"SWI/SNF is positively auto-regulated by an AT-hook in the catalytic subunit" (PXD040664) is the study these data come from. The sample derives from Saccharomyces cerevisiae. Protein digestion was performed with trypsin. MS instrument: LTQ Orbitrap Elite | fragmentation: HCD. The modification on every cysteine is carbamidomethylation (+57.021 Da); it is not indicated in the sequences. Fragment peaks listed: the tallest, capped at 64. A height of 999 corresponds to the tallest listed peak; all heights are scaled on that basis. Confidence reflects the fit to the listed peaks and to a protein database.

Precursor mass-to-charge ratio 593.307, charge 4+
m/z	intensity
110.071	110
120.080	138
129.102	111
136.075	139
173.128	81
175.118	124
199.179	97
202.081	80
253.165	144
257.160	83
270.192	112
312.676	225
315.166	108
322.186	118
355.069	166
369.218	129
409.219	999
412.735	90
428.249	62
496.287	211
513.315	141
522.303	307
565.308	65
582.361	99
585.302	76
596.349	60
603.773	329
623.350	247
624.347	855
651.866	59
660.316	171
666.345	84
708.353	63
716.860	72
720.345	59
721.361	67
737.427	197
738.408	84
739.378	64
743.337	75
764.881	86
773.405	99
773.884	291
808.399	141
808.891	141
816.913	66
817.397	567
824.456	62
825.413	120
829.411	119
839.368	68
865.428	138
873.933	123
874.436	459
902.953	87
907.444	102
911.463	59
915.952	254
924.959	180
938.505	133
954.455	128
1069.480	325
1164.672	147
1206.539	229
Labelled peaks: 175.12 [y1], 322.19 [y2], 409.22 [y3], 522.30 [y4], 623.35 [y5], 825.41 [y7], 954.46 [y8], 1069.48 [y9], 1206.54 [y10], 603.77 [y10^2+], 660.32 [y11^2+], 716.86 [y12^2+], 773.88 [y13^2+], 817.40 [y14^2+], 873.93 [y15^2+], 270.19 [b2], 496.29 [b4], 624.35 [b5], 312.68 [b5^2+], 737.43 [b6], 369.22 [b6^2+], 824.46 [b7], 412.74 [b7^2+], 938.51 [b8], 1164.67 [b10], 773.41 [b13^2+], 816.91 [b14^2+], 874.44 [b15^2+], 924.96 [b16^2+], 721.36 [y6-NH3], 708.35 [y12-NH3^2+], 808.89 [y14-NH3^2+], 253.17 [b2-NH3], 764.88 [b13-NH3^2+], 865.43 [b15-H2O^2+], 915.95 [b16-H2O^2+], 596.35 [a5], 202.08 [int(SN)], 315.17 [int(LSN)], 428.25 [int(LSNI)], 110.07 [immonium H], 120.08 [immonium F]
Peptide candidates:
1. LRPEQLSNIIHDESDTISFR: 99%
Formula: C102H164N30O35
Calculated mass: 2369.1975 Da
Matched intensity: 81%
Bond coverage: 17 of 19
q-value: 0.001
Organism: Saccharomyces cerevisiae
Observed mass: 2369.199 Da
Residues the ladder does not order: L1-R2, P3-E4